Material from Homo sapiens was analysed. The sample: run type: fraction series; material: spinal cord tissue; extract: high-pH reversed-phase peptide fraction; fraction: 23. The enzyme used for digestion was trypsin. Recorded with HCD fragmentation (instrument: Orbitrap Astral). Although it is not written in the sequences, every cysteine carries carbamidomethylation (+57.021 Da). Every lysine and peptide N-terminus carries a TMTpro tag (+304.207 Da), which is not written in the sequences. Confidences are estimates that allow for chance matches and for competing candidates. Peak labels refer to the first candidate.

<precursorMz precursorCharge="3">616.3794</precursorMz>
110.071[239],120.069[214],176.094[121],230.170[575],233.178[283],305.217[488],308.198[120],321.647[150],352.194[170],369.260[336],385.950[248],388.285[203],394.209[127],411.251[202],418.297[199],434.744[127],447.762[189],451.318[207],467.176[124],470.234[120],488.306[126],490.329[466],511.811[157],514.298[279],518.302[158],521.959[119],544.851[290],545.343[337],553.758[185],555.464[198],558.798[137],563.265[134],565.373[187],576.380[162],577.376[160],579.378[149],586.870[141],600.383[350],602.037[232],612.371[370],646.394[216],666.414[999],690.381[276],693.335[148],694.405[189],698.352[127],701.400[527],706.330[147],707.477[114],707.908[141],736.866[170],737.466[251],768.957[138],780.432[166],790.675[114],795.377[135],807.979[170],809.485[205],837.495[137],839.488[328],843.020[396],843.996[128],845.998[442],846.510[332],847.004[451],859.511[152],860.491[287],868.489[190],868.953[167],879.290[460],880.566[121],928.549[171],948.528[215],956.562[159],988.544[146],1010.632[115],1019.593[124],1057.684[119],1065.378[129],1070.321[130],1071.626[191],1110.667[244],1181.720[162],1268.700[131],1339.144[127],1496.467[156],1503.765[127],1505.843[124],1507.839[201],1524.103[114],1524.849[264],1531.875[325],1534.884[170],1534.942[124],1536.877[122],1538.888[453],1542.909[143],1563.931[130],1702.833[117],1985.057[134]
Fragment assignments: 451.318 y1 +K, 565.373 y2 +N, 666.414 y3 +T, 868.489 y5 +MA, 434.744 y5^2+, 369.260 b1^2+ +K, 490.329 b3^2+ +LE, 1110.667 b4 +M, 1181.720 b5 +A, 305.217 intact tag
Top hit: KLEMATNK (0.90)
Modifications: only the fixed ones; Molecular formula: C63[13C]21H146N14[15N]6O22S; Precursor error: -0.2 ppm; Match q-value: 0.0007; Protein: Switch-associated protein 70 (SWAP70, Q9UH65); Protein positions: 523-530; Neutral mass: 1846.116 Da; Order taken from the database: L2-E3